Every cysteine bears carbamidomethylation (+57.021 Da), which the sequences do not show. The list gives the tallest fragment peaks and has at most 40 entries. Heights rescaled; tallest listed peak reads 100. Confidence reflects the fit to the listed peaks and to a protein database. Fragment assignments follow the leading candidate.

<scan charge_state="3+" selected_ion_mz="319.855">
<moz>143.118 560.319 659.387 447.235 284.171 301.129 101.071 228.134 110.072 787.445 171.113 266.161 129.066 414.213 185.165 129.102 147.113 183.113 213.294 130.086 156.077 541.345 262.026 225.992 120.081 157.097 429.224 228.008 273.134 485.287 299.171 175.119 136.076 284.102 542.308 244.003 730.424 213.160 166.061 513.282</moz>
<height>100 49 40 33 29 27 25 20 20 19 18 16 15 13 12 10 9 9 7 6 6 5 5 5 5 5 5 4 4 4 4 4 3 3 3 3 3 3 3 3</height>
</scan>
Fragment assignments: 147.113 y1 +K, 284.171 y2 +H, 447.235 y3 +Y, 560.319 y4 +I, 659.387 y5 +V, 730.424 y6 +A, 787.445 y7 +G, 171.113 b2 +AV, 228.134 b3 +G, 299.171 b4 +A, 129.102 y1-H2O, 130.086 y1-NH3, 266.161 y2-H2O, 429.224 y3-H2O, 542.308 y4-H2O, 143.118 a2, 101.071 GA-CO internal, 129.066 GA internal, 157.097 VG internal, 185.165 VI-CO internal, 213.160 VI internal, 273.134 YH-CO internal, 301.129 YH internal, 414.213 IYH internal, 513.282 VIYH internal, 110.072 imm H, 136.076 imm Y
Top candidate: AVGAVIYHK
Est. probability: 99%
Other contenders: none
Modified residues: none; Formula: C45H72N12O11; Cleavages seen: 7 of 8; Neutral mass: 956.543 Da; Termini: one end was not made by the enzyme; Order not shown by the fragments: A1-V2

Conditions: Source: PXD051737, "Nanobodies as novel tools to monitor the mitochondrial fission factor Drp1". The sample derives from Homo sapiens. The sample: strain: U2OS; material: cell lysate pull-down (bound fraction); extract: nanotrap immunoprecipitation. enzyme=trypsin. The instrument used was Q Exactive HF. Fragment m/z values are singly charged equivalents where a charge could be assigned, and as recorded otherwise.